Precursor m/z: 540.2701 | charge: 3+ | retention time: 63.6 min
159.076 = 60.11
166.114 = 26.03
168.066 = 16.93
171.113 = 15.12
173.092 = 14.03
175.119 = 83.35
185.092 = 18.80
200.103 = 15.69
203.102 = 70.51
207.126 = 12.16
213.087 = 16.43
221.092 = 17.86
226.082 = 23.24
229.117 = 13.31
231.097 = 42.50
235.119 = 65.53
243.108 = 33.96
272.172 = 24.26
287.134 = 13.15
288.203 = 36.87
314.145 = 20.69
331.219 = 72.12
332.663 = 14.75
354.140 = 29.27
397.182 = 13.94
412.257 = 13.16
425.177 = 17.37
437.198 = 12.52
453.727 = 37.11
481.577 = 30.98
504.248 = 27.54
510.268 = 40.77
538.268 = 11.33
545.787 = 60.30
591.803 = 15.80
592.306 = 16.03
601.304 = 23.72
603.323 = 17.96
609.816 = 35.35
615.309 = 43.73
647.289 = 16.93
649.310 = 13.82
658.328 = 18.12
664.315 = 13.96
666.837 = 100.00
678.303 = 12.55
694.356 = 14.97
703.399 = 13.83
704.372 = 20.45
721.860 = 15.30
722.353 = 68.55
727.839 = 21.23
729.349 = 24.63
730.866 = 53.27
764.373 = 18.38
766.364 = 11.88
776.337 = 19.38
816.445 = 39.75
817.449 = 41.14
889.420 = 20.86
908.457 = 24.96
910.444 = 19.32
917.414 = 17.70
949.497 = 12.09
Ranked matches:
  SAQNQALLESMDRR, 0.99
Calculated mass: 1617.7893 Da; Intensity explained: 49%; Bond coverage: 10 of 13; Species: Ruegeria pomeroyi; Measured neutral mass: 1617.788 Da
Peak annotations: 159.076 b2; 166.114 y2^2; 175.119 y1; 200.103 int. AQ; 243.108 int. QN; 287.134 b3; 314.145 int. AQN; 331.219 y2; 332.663 y5^2; 397.182 y6^2; 453.727 y7^2; 510.268 y8^2; 545.787 y9^2; 601.304 y10-17^2; 609.816 y10^2; 647.289 y5-17; 658.328 y11-17^2; 664.315 y5; 666.837 y11^2; 721.860 y12-18^2; 722.353 y12-17^2; 730.866 y12^2; 776.337 y6-17; 889.420 y7-17

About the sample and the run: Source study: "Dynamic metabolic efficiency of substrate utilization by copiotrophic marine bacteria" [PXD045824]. The study covers Alteromonas macleodii and Ruegeria pomeroyi DSS-3. Sample details: strain: DSS-3; material: cells; medium: glucose + acetate. Peptides were generated by digestion with trypsin. Analysis was carried out on Orbitrap Fusion.